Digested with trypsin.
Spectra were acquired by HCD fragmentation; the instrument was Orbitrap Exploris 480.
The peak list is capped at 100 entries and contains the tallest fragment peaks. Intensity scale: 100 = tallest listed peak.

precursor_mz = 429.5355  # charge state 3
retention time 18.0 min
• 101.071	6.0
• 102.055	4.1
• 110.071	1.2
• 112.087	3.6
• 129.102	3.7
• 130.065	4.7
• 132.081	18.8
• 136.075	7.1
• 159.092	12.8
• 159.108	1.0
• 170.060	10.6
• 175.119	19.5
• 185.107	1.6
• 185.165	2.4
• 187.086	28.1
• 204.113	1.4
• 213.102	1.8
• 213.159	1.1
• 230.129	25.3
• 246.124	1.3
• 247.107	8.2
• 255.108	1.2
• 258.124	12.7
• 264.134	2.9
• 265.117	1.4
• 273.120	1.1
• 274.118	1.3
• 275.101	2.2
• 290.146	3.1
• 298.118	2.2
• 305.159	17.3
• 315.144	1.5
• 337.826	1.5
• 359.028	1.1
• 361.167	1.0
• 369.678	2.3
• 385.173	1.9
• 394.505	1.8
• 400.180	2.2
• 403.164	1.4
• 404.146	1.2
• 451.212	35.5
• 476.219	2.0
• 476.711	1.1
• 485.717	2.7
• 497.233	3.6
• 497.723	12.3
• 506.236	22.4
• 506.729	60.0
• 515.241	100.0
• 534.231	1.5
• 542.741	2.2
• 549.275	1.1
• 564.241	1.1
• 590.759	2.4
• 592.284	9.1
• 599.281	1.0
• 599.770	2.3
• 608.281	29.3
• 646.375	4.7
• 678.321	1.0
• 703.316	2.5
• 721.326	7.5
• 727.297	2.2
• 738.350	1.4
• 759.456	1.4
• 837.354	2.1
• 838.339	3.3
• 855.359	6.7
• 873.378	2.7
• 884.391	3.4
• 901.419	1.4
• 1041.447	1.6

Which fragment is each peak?
101.071	imm Q
102.055	imm E
112.087	imm R-NH3
136.075	imm Y
159.092	imm W
175.119	y1
230.129	a2
258.124	b2
273.120	y2-NH3
290.146	y2
305.159	y4^2
315.144	int(WQ)
361.167	y5-NH3^2
369.678	y5^2
451.212	y6^2
506.236	y7-H2O^2
506.729	y7-NH3^2
515.241	y7^2
564.241	int(EYRD)
592.284	y4-NH3
599.281	y8-H2O^2
599.770	y8-NH3^2
608.281	y8^2
721.326	y5-NH3
738.350	y5
884.391	y6-NH3
901.419	y6

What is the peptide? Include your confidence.
* AWQYEYRDR, probability 99%

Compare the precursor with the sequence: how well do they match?
The expected m/z is 429.5353, making the error +0.5 ppm.

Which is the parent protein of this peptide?
Large ribosomal subunit protein bL20 (rplT, B2ULJ1), residues 42 to 50.